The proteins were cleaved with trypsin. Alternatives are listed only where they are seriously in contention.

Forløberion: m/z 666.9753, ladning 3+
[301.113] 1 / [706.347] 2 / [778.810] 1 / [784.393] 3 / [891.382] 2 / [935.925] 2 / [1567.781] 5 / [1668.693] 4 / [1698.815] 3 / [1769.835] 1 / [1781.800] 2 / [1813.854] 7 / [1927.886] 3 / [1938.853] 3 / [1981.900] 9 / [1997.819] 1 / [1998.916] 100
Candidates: no confident match
Precursor neutral mass: 1997.904 Da